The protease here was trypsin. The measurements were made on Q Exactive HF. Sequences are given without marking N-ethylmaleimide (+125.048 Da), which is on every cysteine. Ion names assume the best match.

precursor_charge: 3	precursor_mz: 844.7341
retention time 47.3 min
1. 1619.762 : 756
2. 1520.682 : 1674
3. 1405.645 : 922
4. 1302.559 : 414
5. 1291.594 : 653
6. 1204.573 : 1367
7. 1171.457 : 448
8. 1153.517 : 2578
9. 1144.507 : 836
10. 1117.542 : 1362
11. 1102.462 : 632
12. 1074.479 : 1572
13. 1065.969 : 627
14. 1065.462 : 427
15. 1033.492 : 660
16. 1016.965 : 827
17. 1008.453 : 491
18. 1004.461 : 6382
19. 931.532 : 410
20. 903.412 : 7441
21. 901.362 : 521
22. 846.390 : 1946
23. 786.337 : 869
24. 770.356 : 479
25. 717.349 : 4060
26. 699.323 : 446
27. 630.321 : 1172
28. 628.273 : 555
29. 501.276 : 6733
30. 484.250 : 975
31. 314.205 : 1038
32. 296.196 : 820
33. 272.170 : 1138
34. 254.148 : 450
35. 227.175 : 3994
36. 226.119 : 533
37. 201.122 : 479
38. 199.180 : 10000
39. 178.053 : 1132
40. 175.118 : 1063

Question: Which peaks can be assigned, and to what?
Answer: y1 at 175.118 | y4 at 501.276 | y5 at 630.321 | y6 at 717.349 | y7 at 846.390 | y8 at 903.412 | y9 at 1004.461 | y10 at 1117.542 | y11 at 1204.573 | y12 at 1291.594 | y13 at 1405.645 | y14 at 1520.682 | y15 at 1619.762 | y18 2+ at 1016.965 | y19 2+ at 1074.479 | y21 2+ at 1153.517 | b2 at 227.175 | b3 at 314.205 | y4-NH3 at 484.250 | y18-NH3 2+ at 1008.453 | y19-H2O 2+ at 1065.462 | y19-NH3 2+ at 1065.969 | y21-H2O 2+ at 1144.507 | b3-H2O at 296.196 | b13-H2O 2+ at 699.323 | a2 at 199.180 | internal IS at 201.122 | internal PQ at 226.119

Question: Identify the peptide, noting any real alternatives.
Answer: IISAN(deam)GCKVDNSSLTGESEPQTR
Estimated probability: 0.99

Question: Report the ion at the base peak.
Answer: m/z 199.180 is labelled a2, which refers to the first 2 residues (II), charge 1+, minus CO.

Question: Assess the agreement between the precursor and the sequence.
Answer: With a calculated m/z of 844.7343, the error comes to -0.2 ppm.